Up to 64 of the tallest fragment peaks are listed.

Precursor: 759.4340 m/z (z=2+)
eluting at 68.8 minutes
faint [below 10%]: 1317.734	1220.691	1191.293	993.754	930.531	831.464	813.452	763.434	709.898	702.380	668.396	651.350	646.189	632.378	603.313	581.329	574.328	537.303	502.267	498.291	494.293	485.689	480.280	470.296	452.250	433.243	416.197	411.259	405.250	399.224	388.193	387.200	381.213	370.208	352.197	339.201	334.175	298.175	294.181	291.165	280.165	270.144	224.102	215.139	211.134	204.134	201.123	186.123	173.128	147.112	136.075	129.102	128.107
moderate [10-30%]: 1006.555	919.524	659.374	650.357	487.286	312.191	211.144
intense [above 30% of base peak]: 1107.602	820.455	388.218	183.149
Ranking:
1. VTPITSVGLYVPSGK - almost certain, 99%
Elemental formula: C70H116N16O21
Theoretical neutral mass: 1516.8501 Da
Matched intensity: 87%
Cleavages seen: 14 of 14
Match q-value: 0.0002
Protein: Histidinol dehydrogenase (THSYN_12320, A0A2K8UGN8)
Organism: Candidatus Thiodictyon
Peak assignments: y1-H2O 129.102; imm. Y 136.075; y1 147.112; a2 173.128; PI-CO internal 183.149; y2-H2O 186.123; b2 201.123; y2 204.134; PI internal 211.144; IT internal 215.139; b3-H2O 280.165; y3 291.165; TPI-H2O internal 294.181; b3 298.175; TPI internal 312.191; GLY internal 334.175; y4-H2O 370.208; y4 388.218; PITS internal 399.224; b4 411.259; VGLY internal 433.243; y5 487.286; b5-H2O 494.293; PITSV internal 498.291; b6-H2O 581.329; y6 650.357; y13++ 659.374; y14++ 709.898; y7 763.434; y8 820.455; y9 919.524; y10 1006.555; y11 1107.602; y12 1220.691; y13 1317.734

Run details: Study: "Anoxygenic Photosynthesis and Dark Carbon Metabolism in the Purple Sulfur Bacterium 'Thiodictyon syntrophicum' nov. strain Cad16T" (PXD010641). Sample origin: Candidatus Thiodictyon syntrophicum str. Cad16. Cell pellets lysed in sodium deoxycholate, sonicated, digested with iST kit; nanoLC C18 column, Q Exactive DDA, label-free quantification with MaxQuant. Sample details: strain: Cad16T; genome: GCA_002813775.1; material: cells from in situ dialysis bag culture; medium: autotrophic Pfennig's medium II; setting: Lake Cadagno chemocline, in situ. Digestion was done with trypsin. Data were collected with HCD fragmentation on Q Exactive.